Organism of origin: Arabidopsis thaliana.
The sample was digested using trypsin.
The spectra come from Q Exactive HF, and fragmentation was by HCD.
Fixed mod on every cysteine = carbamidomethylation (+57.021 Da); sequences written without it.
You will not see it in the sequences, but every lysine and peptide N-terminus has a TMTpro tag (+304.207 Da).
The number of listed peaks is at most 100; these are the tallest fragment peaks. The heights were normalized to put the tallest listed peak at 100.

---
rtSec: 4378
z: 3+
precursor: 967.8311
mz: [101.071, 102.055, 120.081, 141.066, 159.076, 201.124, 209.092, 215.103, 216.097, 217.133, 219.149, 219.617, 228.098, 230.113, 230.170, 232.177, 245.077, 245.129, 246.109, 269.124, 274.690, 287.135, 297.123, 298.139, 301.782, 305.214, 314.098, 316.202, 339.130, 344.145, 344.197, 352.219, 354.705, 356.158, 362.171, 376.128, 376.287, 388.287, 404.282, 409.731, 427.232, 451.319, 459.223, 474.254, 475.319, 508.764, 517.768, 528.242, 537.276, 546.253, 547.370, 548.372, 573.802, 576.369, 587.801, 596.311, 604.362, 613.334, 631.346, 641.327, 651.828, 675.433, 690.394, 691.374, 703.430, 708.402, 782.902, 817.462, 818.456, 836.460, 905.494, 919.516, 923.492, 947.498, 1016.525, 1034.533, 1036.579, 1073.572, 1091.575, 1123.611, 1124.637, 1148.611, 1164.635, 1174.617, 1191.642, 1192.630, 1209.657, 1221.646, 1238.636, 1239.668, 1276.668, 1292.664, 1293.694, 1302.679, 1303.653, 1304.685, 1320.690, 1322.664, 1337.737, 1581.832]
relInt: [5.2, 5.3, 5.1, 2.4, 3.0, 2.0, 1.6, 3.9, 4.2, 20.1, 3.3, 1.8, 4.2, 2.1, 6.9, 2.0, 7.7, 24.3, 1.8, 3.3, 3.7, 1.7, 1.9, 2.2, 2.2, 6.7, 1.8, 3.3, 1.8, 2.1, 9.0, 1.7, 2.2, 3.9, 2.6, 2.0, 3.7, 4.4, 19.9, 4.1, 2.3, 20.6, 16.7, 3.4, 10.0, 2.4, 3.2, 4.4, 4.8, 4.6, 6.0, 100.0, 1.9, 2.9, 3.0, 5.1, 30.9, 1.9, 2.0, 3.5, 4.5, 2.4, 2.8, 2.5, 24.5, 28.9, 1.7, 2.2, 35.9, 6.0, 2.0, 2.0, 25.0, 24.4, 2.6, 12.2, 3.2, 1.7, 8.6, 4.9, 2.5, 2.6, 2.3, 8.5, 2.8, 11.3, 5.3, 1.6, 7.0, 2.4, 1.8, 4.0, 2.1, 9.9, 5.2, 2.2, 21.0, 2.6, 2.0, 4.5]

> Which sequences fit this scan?
VAEVDESGTQPFVDSLSQCPK (confident, 99%)

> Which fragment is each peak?
548.372,y2
818.456,b5
604.362,b3
708.402,y3
923.492,y5
703.430,b4
947.498,b6
245.129,internal PF
451.319,y1
217.133,internal PF-28
404.282,b1
459.223,internal PFVD
1034.533,b7
475.319,b2
344.197,internal PFV
245.077,internal DE
1238.636,y8
305.214,tag ion
836.460,y4
102.055,immonium E
101.071,immonium Q
120.081,immonium F
1123.611,y7
546.253,internal PFVDS
1581.832,y11
228.098,internal SGT-18
216.097,internal SQ
215.103,internal VD
376.287,a1
274.690,y2(2+)
269.124,internal GTQ-18
1036.579,y6
159.076,internal GT
576.369,a3
690.394,y3-18
362.171,internal FVD
1016.525,b7-18
691.374,y3-17
675.433,a4
141.066,internal GT-18
354.705,y3(2+)
344.145,internal EVD
230.113,internal TQ
376.128,internal SQC
201.124,internal SL
246.109,internal SGT
287.135,internal GTQ
782.902,y11-17(2+)

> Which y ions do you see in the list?
y1, y2, y3, y4, y5, y6, y7, y8 and y11.

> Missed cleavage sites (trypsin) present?
None present.